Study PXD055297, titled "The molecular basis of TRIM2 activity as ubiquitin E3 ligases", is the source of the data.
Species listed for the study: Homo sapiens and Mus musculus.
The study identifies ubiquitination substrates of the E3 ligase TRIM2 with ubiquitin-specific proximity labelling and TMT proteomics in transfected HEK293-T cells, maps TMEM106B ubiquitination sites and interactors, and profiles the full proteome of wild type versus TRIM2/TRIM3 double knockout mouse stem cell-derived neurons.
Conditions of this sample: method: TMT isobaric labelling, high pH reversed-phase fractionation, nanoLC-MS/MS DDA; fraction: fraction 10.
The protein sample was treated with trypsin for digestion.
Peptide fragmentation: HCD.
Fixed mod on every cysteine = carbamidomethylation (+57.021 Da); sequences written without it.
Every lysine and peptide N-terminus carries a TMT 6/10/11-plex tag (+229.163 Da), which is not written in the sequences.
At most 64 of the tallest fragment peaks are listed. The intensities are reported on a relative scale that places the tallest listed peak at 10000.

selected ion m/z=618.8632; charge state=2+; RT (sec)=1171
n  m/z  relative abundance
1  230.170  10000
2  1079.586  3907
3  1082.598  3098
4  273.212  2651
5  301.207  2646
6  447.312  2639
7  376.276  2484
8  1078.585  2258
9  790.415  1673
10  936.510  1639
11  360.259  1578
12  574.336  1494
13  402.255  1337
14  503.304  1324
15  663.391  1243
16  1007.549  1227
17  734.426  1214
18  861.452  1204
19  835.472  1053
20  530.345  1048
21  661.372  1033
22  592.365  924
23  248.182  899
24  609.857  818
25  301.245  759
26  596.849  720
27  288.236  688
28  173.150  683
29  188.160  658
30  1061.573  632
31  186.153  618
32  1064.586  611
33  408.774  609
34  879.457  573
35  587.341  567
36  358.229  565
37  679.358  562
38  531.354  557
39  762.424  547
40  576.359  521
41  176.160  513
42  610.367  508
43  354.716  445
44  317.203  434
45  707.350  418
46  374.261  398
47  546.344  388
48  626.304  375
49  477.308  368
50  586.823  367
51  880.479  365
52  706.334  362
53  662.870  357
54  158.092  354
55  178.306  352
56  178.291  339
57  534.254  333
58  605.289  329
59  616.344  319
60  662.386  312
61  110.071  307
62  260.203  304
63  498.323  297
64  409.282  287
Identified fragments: 376.276 = y1 +K | 447.312 = y2 +A | 576.359 = y3 +Q[Deamidated] | 663.391 = y4 +S | 734.426 = y5 +A | 835.472 = y6 +T | 301.207 = b1 +A | 402.255 = b2 +T | 503.304 = b3 +T | 574.336 = b4 +A | 661.372 = b5 +S | 790.415 = b6 +Q[Deamidated] | 861.452 = b7 +A | 273.212 = a1 | 374.261 = a2 | 546.344 = a4 | 762.424 = a6 | 609.857 = precursor-18^2 | 230.170 = tag ion
Sequence: ATTASQ[Deamidated]AK - 99%
Elemental formula: C47[13C]8H95N11[15N]2O18
Bonds covered: 7 of 7
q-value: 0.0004
Observed mass: 1235.712 Da
Order not fixed by the main ion series: none